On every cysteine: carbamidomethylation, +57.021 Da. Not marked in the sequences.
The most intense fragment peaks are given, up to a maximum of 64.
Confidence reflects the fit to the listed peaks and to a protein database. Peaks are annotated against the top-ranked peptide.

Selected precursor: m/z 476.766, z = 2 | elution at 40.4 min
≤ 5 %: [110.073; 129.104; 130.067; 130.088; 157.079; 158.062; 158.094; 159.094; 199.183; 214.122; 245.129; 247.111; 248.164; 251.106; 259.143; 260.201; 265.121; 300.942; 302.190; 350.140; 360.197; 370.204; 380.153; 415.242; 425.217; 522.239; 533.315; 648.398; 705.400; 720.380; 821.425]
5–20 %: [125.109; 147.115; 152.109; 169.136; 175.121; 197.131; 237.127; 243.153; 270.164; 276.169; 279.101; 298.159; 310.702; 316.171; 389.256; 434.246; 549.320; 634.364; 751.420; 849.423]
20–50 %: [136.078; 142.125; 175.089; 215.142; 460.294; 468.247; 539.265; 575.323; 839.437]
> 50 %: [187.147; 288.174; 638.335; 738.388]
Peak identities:
- y1, 175.121
- y2, 276.169
- y3, 389.256
- y4, 460.294
- y5, 575.323
- y6, 738.388
- y7, 839.437
- b2, 215.142
- y1-17, 158.094
- y2-17, 259.143
- y6-18, 720.380
- y7-18, 821.425
- b2-18, 197.131
- b3-18, 360.197
- a2, 187.147
- p-17^2+, 468.247
- internal TY-28, 237.127
- internal TY-18, 247.111
- internal YD-28, 251.106
- internal TY, 265.121
- internal YD, 279.101
- internal YDA, 350.140
- internal TYD, 380.153
- immonium Y, 136.078
Candidate peptides:
- LTYDALTR (firm, 99%)
Mods: none
Monoisotopic mass: 951.5025 Da
Cleavages seen: 7 of 7
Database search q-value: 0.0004
Protein: Formate--tetrahydrofolate ligase (fhs, A0A2X0RNJ5)
Taxon: Brochothrix thermosphacta
Observed mass: 951.517 Da
Order not fixed by the main ion series: none

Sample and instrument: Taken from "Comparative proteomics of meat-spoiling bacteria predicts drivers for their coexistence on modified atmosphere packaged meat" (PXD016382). Experimental condition: material: bacterial cells; medium: meat simulation medium; time: exponential growth phase. Cleavage enzyme: trypsin. Instrument = Q Exactive HF-X; fragmentation = HCD.